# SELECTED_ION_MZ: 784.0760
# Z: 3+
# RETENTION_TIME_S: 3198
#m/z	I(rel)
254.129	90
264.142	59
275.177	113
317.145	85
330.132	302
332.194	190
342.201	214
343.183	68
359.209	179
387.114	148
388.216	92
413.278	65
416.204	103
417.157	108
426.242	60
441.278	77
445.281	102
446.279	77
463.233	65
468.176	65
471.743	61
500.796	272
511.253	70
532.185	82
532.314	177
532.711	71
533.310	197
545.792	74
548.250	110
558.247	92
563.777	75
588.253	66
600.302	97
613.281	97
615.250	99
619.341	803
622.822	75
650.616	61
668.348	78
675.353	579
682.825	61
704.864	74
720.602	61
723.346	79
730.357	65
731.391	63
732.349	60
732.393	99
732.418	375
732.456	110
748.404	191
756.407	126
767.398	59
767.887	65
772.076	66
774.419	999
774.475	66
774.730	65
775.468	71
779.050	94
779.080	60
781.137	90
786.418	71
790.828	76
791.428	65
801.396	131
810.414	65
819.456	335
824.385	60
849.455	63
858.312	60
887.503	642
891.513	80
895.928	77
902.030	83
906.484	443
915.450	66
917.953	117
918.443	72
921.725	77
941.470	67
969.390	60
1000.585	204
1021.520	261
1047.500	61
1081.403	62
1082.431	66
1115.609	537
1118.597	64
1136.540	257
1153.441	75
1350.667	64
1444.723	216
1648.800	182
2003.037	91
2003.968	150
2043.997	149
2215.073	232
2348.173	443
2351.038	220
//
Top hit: KVMSTGAVLLDVDDSSLSSIGQK
ID confidence: secure
Modifications: none | Elemental formula: C99H172N26O37S | Calculated mass: 2349.2097 Da | Precursor error: -1.5 ppm | Matched intensity: 52% | Bond coverage: 15 of 22 | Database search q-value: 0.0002 | Neutral mass: 2349.206 Da | Order taken from the database: K1-M3, S4-A7, G21-K23
Marked peaks:
* 332.194 = y3
* 445.281 = y4
* 532.314 = y5
* 619.341 = y6
* 732.418 = y7
* 819.456 = y8
* 906.484 = y9
* 1021.520 = y10
* 511.253 = y10++
* 1136.540 = y11
* 359.209 = b3
* 675.353 = b7
* 774.419 = b8
* 887.503 = b9
* 1000.585 = b10
* 500.796 = b10++
* 1115.609 = b11
* 1444.723 = b14
* 723.346 = y14-H2O++
* 756.407 = b8-H2O
* 801.396 = b16-NH3++
* 317.145 = int(STGA)
* 330.132 = int(DVD)
* 342.201 = int(LLD)

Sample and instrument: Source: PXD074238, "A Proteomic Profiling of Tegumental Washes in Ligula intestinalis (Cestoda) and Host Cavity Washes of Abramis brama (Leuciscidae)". Sample details: extract: PBS wash with protease inhibitors. Protease used: trypsin. Acquired on timsTOF Pro.